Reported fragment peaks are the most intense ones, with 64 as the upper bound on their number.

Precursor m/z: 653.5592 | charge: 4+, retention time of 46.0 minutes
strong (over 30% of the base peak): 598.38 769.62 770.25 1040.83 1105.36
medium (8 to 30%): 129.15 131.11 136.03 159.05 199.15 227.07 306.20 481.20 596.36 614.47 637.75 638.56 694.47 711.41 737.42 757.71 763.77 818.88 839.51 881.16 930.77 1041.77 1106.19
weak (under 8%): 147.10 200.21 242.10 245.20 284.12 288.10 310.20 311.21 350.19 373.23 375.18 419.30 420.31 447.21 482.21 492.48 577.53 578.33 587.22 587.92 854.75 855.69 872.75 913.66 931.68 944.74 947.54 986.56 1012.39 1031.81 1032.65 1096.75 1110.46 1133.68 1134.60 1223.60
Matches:
  SAM[+15.9949]PEGYVQERTIFFKDDGNYK - 99%
Share of listed intensity explained: 52% | Backbone bonds with an ion: 14 of 21 | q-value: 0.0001 | Source protein: Green fluorescent protein (GFP, P42212) | Residues: 86-107 | Measured neutral mass: 2610.208 Da | Stretches of unproven order: S1-A2, G6-Y7, Q9-I13, G19-N20
Marked peaks: y1-18 (129.15); a2 (131.11); Imm-Y (136.03); y1 (147.10); b2 (159.05); b3-18 (288.10); b3 (306.20); y2 (310.20); y7(2+) (420.31); y4 (481.20); y4 isotope (482.21); y5 (596.36); y17(3+) or y6-17 (694.47); y6 (711.41); y18(3+) (737.42); y19(3+) (769.62); y7 (839.51); y14(2+) (881.16); y15(2+) (930.77); y8 (986.56); y17(2+) (1040.83); y18(2+) (1105.36); y9 (1133.68); y9 isotope (1134.60)

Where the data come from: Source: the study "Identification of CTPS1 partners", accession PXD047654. The sample originates from Homo sapiens. Enzyme: trypsin. The peptide ions were fragmented by HCD; the mass spectrometer was Orbitrap Fusion. MS2 resolution: low (0.5 m/z tolerance).